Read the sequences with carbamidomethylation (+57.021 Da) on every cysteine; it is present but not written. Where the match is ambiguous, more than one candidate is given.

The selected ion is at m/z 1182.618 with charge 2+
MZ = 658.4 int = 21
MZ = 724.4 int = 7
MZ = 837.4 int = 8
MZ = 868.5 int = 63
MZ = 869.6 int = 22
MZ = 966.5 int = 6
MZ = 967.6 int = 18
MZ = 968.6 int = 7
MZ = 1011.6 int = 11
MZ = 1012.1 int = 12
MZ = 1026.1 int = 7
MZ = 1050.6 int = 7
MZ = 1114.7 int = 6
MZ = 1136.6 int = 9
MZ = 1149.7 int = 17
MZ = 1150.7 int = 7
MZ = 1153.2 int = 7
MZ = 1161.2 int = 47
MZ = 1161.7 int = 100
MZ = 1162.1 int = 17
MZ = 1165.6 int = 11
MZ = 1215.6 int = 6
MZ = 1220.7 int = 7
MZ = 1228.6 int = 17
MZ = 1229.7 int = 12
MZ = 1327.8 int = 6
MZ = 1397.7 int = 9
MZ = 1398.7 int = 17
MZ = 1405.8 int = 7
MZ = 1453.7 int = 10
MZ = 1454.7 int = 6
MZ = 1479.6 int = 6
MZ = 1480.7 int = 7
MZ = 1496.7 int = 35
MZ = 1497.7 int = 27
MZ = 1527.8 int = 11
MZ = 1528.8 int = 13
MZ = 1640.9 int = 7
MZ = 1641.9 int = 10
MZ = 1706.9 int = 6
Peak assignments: {"y_6": 658.4, "b_7": 724.4, "b_8": 837.4, "y_8": 868.5, "y_8+i": 869.6, "b_9": 966.5, "y_9": 967.6, "y_9+i": 968.6, "y_18²⁺": 1011.6, "y_10": 1114.7, "b_11": 1136.6, "y_11": 1228.6, "y_11+i": 1229.7, "y_12": 1327.8, "b_13": 1397.7, "y_13": 1398.7, "b_14-NH3": 1479.6, "b_14": 1496.7, "b_14+i": 1497.7, "y_14": 1527.8, "y_15": 1640.9, "b_16": 1706.9}
Suggested sequence: [+43.0058]-GGNAPHFIEAVNFVPLPESVVK, probability 30%; alternatively something else, probability 70%

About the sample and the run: The specimen is from Acidithiobacillus caldus. Part of a biomining project studying planktonic and mineral-attached (biofilm) cells of acidophilic bacteria during chalcopyrite bioleaching, alone or in combinations and inoculation orders. This dataset holds proteomes of planktonic Acidithiobacillus caldus cells. Sample details: material: planktonic cells. The proteins were cleaved with trypsin. Data acquired on LTQ Orbitrap Elite. The fragment scans are low resolution (about ±0.5 m/z).